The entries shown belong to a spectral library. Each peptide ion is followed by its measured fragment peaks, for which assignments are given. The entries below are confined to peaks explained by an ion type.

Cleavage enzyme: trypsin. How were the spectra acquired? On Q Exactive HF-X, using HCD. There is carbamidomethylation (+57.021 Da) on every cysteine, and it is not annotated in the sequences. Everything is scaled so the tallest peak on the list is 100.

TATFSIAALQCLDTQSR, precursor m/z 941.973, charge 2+
145.097, int 11 a2
173.092, int 17 b2
175.119, int 31 y1
201.124, int 12 int. SI
256.129, int 27 b3-H2O
262.151, int 11 y2
274.140, int 17 b3
403.197, int 12 b4-H2O
491.256, int 45 y4
606.277, int 22 y5
745.392, int 10 b8-H2O
879.397, int 47 y7
932.982, int 10 precursor-H2O^2
990.424, int 12 y8-NH3
1007.461, int 53 y8
1120.546, int 70 y9
1191.585, int 86 y10
1244.597, int 17 y11-H2O
1262.624, int 100 y11
1375.704, int 28 y12
1462.717, int 24 y13
Confidence in the match: 99%

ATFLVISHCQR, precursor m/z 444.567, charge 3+
110.071, int 10 immonium H
120.081, int 100 immonium F
145.097, int 17 a2
155.081, int 5 b2-H2O
173.092, int 10 b2
175.119, int 21 y1
300.637, int 8 y4^2
302.150, int 5 b3-H2O
344.153, int 12 y5^2
400.696, int 14 y6^2
450.228, int 18 y7^2
463.212, int 8 y3
506.774, int 9 y8^2
600.267, int 7 y4
687.300, int 30 y5
800.385, int 21 y6
899.453, int 9 y7
Confidence in the match: 99%

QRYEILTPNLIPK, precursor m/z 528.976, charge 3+
129.102, int 59 y1-H2O
130.086, int 20 y1-NH3
136.075, int 21 immonium Y
147.112, int 43 y1
226.154, int 10 y2-H2O
244.165, int 78 y2
289.140, int 10 b4^2
325.187, int 80 int. PNL
341.218, int 41 y6^2
426.233, int 18 int. LTPN
438.270, int 33 int. PNLI
452.751, int 9 b7^2
549.285, int 29 b9-H2O^2
577.272, int 100 b4
584.375, int 11 y5
605.833, int 9 b10-H2O^2
662.362, int 11 a5
681.430, int 65 y6
690.356, int 98 b5
782.478, int 21 y7
803.442, int 39 b6
904.484, int 15 b7
Confidence in the match: 99%

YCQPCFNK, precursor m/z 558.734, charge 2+
84.045, int 16 immonium Q-NH3
84.081, int 35 immonium K-NH3
101.071, int 30 immonium Q
120.081, int 22 immonium F
129.102, int 66 y1-H2O
130.086, int 26 y1-NH3
133.044, int 17 immonium C(cam)
136.076, int 100 immonium Y
147.113, int 57 y1
261.156, int 8 y2
296.108, int 8 a2
324.100, int 24 b2
568.254, int 6 y4
665.307, int 40 y5
Confidence in the match: 99%

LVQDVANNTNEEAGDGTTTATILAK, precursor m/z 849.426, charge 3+
185.165, int 39 a2
213.160, int 28 b2
216.098, int 24 int. NT
218.149, int 19 y2
244.092, int 52 int. QD
331.232, int 41 y3
341.218, int 18 b3
343.162, int 30 int. VQD
444.318, int 24 y4
456.242, int 47 b4
527.318, int 25 a5
545.366, int 19 y5
555.315, int 36 b5
616.406, int 25 y6
626.348, int 23 b6
717.452, int 38 y7
818.502, int 78 y8
919.552, int 20 y9
976.573, int 50 y10
1091.593, int 28 y11
1130.604, int 28 y12-H2O
1131.592, int 19 y12-NH3
1148.614, int 100 y12
1201.640, int 24 y13-H2O
1219.653, int 45 y13
Confidence in the match: 99%

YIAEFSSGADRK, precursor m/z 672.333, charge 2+
120.081, int 10 immonium F
129.102, int 23 y1-H2O
130.086, int 8 y1-NH3
136.076, int 100 immonium Y
147.113, int 14 y1
173.093, int 7 int. AE-CO
201.087, int 11 int. AE
249.159, int 91 a2
277.155, int 35 b2
303.214, int 12 y2
314.172, int 8 int. IAE
348.194, int 15 b3
534.259, int 17 y10^2
633.336, int 10 y6
720.357, int 28 y7
867.434, int 26 y8
996.467, int 17 y9
1067.510, int 53 y10
Confidence in the match: 99%